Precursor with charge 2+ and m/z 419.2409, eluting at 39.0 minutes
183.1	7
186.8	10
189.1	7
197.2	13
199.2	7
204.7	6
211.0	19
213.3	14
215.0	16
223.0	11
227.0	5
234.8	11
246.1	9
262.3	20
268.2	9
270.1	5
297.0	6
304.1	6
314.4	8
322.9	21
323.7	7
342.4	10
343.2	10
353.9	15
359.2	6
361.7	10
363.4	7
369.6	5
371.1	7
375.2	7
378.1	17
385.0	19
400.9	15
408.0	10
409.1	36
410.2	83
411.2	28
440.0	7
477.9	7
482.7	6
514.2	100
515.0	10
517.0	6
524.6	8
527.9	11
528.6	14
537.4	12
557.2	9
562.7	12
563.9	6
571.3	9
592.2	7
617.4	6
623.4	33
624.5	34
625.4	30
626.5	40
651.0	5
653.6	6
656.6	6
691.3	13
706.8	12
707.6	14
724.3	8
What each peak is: 246.1 -> y2, 623.4 -> y5, 724.3 -> y6, 215.0 -> b2, 592.2 -> b5, 691.3 -> b6, 343.2 -> y3-H2O, 197.2 -> b2-H2O, 410.2 -> p-H2O++
Top candidate: LTVYDVK
Reliability: 0.65
Competing matches: LTTEFVK, probability 0.35
Precursor neutral mass: 836.467 Da

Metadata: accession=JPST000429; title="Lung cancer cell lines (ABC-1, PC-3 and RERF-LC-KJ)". Biological source: Homo sapiens. The enzyme used for digestion was trypsin. Spectra were acquired by CID fragmentation; the instrument was LTQ Orbitrap. Low-resolution MS/MS; allow 0.5 m/z on fragment masses.